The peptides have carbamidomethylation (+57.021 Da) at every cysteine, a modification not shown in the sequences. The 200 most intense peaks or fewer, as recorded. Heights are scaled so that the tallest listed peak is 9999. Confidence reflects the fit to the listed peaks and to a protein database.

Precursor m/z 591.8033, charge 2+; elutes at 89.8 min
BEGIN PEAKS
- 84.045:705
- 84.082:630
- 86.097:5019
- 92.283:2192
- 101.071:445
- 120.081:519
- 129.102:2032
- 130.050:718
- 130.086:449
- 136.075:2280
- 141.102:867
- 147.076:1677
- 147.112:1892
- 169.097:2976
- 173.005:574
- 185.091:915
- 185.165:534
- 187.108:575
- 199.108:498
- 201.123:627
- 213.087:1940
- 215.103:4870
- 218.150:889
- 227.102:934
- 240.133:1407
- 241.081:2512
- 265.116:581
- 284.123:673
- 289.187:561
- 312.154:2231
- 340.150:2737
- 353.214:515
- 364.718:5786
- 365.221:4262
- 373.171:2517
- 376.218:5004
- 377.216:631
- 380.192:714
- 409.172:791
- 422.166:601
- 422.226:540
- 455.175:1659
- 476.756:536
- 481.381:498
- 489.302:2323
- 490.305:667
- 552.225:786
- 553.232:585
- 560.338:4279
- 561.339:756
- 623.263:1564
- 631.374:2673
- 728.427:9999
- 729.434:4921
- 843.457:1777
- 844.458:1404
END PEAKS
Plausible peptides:
* WTFMGALSAAK | 98%
PTMs: none
Chemical formula: C55H83N13O14S
Backbone bonds with an ion: 6 of 10
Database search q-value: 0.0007
Order taken from the database: W1-G5
Identified fragments:
- L/I immonium, 86.097
- y4, 376.218
- y6, 560.338
- y5, 489.302
- y1-H2O, 129.102
- y1, 147.112
- b5, 623.263
- y2, 218.150
- y6 isotope, 561.339
- y5 isotope, 490.305
- K-NH3 immonium, 84.082
- y2-NH3, 201.123
- y3, 289.187
- F immonium, 120.081
- y1-NH3, 130.086

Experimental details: Proteins were proteolysed with trypsin. Recorded on Q Exactive.